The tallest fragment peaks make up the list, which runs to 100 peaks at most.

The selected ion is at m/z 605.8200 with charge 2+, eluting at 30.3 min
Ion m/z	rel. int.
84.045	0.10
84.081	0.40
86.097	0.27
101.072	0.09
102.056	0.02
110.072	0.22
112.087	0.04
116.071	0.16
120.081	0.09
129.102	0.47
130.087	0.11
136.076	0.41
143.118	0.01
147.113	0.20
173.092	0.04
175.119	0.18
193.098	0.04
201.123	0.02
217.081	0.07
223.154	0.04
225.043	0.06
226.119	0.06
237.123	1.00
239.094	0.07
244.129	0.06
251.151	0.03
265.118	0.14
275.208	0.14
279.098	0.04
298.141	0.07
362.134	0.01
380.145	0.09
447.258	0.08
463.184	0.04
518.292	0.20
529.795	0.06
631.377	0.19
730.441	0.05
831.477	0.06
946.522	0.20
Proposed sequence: TYDTVIAGDKK, 99%
Modified residues: none
Monoisotopic mass: 1209.6241 Da
Mass error: +1.1 ppm
Backbone bonds with an ion: 8 of 10
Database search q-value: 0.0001
Residues the ladder does not order: T1-Y2, G8-D9
What each peak is: immonium K-NH3 (84.081); immonium L/I (86.097); y1-H2O (129.102); y1-NH3 (130.087); immonium Y (136.076); y1 (147.113); internal TV (201.123); internal DT (217.081); a2 (237.123); internal DK (244.129); b2 (265.118); y2 (275.208); internal YD (279.098); b3-H2O (362.134); b3 (380.145); y4 (447.258); b4-H2O (463.184); y5 (518.292); y6 (631.377); y7 (730.441); y9 (946.522)

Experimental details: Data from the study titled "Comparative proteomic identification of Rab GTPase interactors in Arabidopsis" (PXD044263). This sample is of Arabidopsis thaliana origin. The proteins were cleaved with trypsin. Spectra from Q Exactive.